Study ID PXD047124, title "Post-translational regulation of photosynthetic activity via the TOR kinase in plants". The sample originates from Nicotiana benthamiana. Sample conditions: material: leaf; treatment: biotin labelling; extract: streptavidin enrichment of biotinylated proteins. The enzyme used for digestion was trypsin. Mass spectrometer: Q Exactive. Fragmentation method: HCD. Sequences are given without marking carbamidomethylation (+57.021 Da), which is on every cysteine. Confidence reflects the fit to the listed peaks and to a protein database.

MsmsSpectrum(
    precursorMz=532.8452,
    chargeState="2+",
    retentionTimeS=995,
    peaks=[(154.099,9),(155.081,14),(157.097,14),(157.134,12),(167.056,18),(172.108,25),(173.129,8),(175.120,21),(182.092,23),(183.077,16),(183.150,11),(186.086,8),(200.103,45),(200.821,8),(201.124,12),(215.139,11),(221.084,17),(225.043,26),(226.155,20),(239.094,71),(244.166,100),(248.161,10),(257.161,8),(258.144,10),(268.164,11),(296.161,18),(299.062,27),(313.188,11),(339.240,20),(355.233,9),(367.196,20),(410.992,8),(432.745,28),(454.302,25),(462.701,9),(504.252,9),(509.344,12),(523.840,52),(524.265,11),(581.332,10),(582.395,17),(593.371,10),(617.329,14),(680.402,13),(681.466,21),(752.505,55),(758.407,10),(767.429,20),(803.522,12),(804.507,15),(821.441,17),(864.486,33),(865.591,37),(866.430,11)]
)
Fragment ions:
y2 +PK: 244.166
y4 +PI: 454.302
y5 +K: 582.395
y6 +V: 681.466
y7 +A: 752.505
y8 +I: 865.591
b2 +QA: 200.103
b3 +I: 313.188
y2-H2O: 226.155
y3-H2O: 339.240
b2-H2O: 182.092
b2-NH3: 183.077
b3-NH3: 296.161
b4-NH3: 367.196
b6-H2O: 593.371
b8-H2O: 803.522
b8-NH3: 804.507
a2: 172.108
precursor-H2O^2: 523.840
int(AIAV): 355.233
Ranking:
1. QAIAVKPIPK: firm, 99%
Mods: none
Calculated mass: 1063.6754 Da
Mass error: +0.5 ppm
Cleavages seen: 6 of 9
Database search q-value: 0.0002
Order not shown by the fragments: Q1-A2, P7-I8, P9-K10
Another precursor seems to contribute: TTPSVVAYTK (2+, m/z 533.79): y2 248.161, y5 581.332, y6 680.402, y7 767.429, y8 864.486